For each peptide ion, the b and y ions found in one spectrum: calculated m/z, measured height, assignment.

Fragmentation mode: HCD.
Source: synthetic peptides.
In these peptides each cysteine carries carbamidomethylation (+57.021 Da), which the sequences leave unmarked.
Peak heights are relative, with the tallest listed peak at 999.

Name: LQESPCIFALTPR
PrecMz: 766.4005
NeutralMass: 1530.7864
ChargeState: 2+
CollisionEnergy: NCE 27
masses: [175.119, 242.150, 272.172, 371.193, 373.219, 458.225, 486.303, 489.266, 537.792, 555.277, 557.341, 581.308, 645.829, 704.409, 709.858, 715.308, 817.493, 828.392, 975.460, 977.524, 1046.498, 1074.576, 1159.582, 1161.609, 1260.629, 1290.651, 1357.682, 1418.710]
heights: [18, 908, 218, 286, 323, 212, 91, 6, 283, 7, 191, 70, 8, 288, 41, 24, 78, 36, 19, 77, 20, 999, 26, 426, 16, 686, 3, 6]
assignment: ["y(1)", "b(2)", "y(2)", "b(3)", "y(3)", "b(4)", "y(4)", "y(8)^2", "y(9)^2", "b(5)", "y(5)", "y(10)^2", "y(11)^2", "y(6)", "y(12)^2", "b(6)", "y(7)", "b(7)", "b(8)", "y(8)", "b(9)", "y(9)", "b(10)", "y(10)", "b(11)", "y(11)", "b(12)", "y(12)"]

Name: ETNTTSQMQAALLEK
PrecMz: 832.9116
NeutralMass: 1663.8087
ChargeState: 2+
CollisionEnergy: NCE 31
masses: [147.113, 276.155, 389.239, 502.324, 573.361, 644.398, 903.497, 1031.555, 1118.587, 1219.635]
heights: [999, 439, 721, 695, 278, 304, 345, 277, 714, 395]
assignment: ["y(1)", "y(2)", "y(3)", "y(4)", "y(5)", "y(6)", "y(8)", "y(9)", "y(10)", "y(11)"]

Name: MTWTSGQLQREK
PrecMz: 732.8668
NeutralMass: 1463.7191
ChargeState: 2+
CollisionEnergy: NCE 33
masses: [147.113, 233.095, 276.155, 432.257, 473.259, 520.222, 523.783, 560.315, 616.823, 667.347, 673.399, 801.458, 858.479, 905.419, 945.511, 1046.559, 1232.638]
heights: [158, 225, 47, 146, 135, 60, 159, 139, 471, 296, 160, 95, 457, 62, 977, 999, 335]
assignment: ["y(1)", "b(2)", "y(2)", "y(3)", "y(8)^2", "b(4)", "y(9)^2", "y(4)", "y(10)^2", "y(11)^2", "y(5)", "y(6)", "y(7)", "b(8)", "y(8)", "y(9)", "y(10)"]

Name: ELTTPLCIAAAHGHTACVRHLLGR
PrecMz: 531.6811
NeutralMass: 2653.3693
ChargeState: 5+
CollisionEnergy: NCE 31
masses: [175.119, 243.134, 344.182, 345.224, 445.229, 459.582, 505.269, 505.787, 525.265, 528.948, 541.306, 542.282, 552.627, 576.306, 591.830, 614.001, 635.310, 660.359, 667.344, 668.340, 687.344, 688.870, 705.039, 737.390, 757.399, 792.918, 828.437, 863.955]
heights: [231, 123, 73, 51, 54, 58, 423, 61, 108, 237, 111, 117, 392, 999, 140, 545, 89, 274, 735, 436, 64, 642, 163, 205, 281, 168, 195, 290]
assignment: ["y(1)", "b(2)", "b(3)", "y(3)", "b(4)", "y(12)^3", "y(13)^3", "y(8)^2", "b(15)^3", "y(14)^3", "y(9)^2", "b(5)", "y(15)^3", "y(16)^3", "y(10)^2", "y(17)^3", "b(18)^3", "y(11)^2", "y(18)^3", "b(13)^2", "b(19)^3", "y(12)^2", "y(19)^3", "y(20)^3", "y(13)^2", "y(14)^2", "y(15)^2", "y(16)^2"]